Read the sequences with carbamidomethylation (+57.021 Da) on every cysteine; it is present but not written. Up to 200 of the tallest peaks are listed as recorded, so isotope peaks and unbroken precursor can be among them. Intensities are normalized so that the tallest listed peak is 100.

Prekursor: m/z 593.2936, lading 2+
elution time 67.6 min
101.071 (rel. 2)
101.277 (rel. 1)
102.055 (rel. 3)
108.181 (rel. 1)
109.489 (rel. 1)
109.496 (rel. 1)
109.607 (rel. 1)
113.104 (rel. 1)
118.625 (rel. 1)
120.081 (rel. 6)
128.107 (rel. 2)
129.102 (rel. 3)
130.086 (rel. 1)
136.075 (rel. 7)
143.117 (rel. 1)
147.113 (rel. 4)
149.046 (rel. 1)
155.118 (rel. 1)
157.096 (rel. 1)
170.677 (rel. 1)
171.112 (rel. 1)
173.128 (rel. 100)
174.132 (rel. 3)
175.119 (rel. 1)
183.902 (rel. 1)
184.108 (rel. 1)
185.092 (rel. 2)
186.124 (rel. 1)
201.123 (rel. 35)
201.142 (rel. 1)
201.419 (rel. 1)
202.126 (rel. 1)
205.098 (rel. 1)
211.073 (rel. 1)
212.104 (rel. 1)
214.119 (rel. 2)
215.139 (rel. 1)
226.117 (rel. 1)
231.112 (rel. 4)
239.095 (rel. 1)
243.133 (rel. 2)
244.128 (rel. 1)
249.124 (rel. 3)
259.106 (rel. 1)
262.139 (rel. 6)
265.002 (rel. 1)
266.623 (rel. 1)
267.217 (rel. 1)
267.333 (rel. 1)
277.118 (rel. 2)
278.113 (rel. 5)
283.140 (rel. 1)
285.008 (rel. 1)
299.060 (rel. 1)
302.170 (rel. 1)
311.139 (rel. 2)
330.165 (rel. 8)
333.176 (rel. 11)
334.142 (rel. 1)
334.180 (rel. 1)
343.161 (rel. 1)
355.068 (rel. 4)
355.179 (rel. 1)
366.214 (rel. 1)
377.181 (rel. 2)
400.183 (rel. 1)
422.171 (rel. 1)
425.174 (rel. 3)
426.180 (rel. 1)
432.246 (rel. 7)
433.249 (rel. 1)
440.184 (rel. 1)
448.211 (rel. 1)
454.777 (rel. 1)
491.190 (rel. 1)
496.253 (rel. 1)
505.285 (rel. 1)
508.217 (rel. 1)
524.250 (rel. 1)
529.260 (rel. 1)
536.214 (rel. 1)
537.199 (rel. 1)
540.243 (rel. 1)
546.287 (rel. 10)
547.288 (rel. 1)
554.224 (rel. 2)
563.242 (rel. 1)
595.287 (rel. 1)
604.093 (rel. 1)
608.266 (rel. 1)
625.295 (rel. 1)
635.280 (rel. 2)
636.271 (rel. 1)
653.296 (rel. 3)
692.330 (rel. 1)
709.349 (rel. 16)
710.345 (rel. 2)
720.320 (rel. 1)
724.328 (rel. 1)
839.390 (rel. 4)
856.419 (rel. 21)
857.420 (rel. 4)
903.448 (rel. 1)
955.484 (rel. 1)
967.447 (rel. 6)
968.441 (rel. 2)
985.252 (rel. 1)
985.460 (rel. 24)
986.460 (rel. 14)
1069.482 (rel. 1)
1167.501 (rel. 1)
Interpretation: SLEFYNVADK (99%)
Elemental formula: C54H80N12O18
Explained intensity: 83%
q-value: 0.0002
Measured neutral mass: 1184.573 Da
Fragment matches: 102.055 -> imm. E | 120.081 -> imm. F | 129.102 -> y1-H2O | 130.086 -> y1-NH3 | 136.075 -> imm. Y | 143.117 -> int. VA-CO | 147.113 -> y1 | 171.112 -> int. VA | 173.128 -> a2 | 174.132 -> a2 13C | 186.124 -> int. NV-CO | 201.123 -> b2 | 202.126 -> b2 13C | 214.119 -> int. NV | 215.139 -> int. LE-CO | 243.133 -> int. LE | 244.128 -> y2-H2O | 249.124 -> int. EF-CO | 259.106 -> int. EF-H2O | 262.139 -> y2 | 277.118 -> int. EF | 278.113 -> int. YN | 302.170 -> a3 | 311.139 -> int. FY | 330.165 -> b3 | 333.176 -> y3 | 334.180 -> y3 13C | 355.179 -> y6 2+ | 377.181 -> int. YNV | 400.183 -> int. NVAD | 422.171 -> int. EFY-H2O | 432.246 -> y4 | 433.249 -> y4 13C | 440.184 -> int. EFY | 524.250 -> int. FYNV | 529.260 -> y5-NH3 | 546.287 -> y5 | 547.288 -> y5 13C | 554.224 -> int. EFYN | 692.330 -> y6-NH3 | 709.349 -> y6 | 839.390 -> y7-NH3 | 856.419 -> y7 | 857.420 -> y7 13C | 967.447 -> y8-H2O | 985.460 -> y8 | 986.460 -> y8 13C

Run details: The biological material was derived from Marchantia polymorpha. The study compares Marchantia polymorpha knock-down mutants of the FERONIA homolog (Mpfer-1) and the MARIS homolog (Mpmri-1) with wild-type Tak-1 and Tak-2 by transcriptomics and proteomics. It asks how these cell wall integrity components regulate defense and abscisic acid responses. Protein cleavage by trypsin. Recorded with HCD fragmentation (instrument: Q Exactive Plus).